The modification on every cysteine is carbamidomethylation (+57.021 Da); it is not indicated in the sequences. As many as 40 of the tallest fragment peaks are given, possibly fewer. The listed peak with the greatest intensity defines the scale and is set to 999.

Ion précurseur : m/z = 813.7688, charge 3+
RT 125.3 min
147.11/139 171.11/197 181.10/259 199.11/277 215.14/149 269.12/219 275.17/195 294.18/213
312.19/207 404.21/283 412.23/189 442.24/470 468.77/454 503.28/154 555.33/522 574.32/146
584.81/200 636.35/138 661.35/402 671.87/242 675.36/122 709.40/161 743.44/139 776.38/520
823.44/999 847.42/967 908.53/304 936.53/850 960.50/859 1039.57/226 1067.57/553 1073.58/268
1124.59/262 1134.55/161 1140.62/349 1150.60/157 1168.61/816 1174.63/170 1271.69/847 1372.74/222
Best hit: RLGDLPGNLMTPTILADSAVEGAK (0.99)
Elemental formula: C105H179N29O35S | Mass error: +0.3 ppm | Share of listed intensity explained: 93% | Backbone bonds with an ion: 18 of 23 | Protein match: Probable cytosol aminopeptidase (pepA, Q6MH10) | Residues: 186-209 | Observed mass: 2438.285 Da | Order not fixed by the main ion series: R1-D4, P6-G7, G22-A23
Peak assignments:
147.11 → y1
275.17 → y3
404.21 → y4
503.28 → y5
574.32 → y6
661.35 → y7
776.38 → y8
847.42 → y9
960.50 → y10
1073.58 → y11
1174.63 → y12
1271.69 → y13
636.35 → y13^2
1372.74 → y14
442.24 → b4
555.33 → b5
709.40 → b7
823.44 → b8
412.23 → b8^2
936.53 → b9
468.77 → b9^2
1067.57 → b10
1168.61 → b11
584.81 → b11^2
1150.60 → b11-18
908.53 → a9
1039.57 → a10
1140.62 → a11
171.11 → internal LG
181.10 → internal TP-18
199.11 → internal TP
215.14 → internal TI
269.12 → internal PGN
294.18 → internal PTI-18
312.19 → internal PTI

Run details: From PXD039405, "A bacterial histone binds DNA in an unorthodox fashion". The sample: organism: Bdellovibrio bacteriovorus; material: cells; extract: whole cell extract; method: Q Exactive, HCD, 120 min gradient. The digest was prepared with trypsin. Fragmentation = HCD.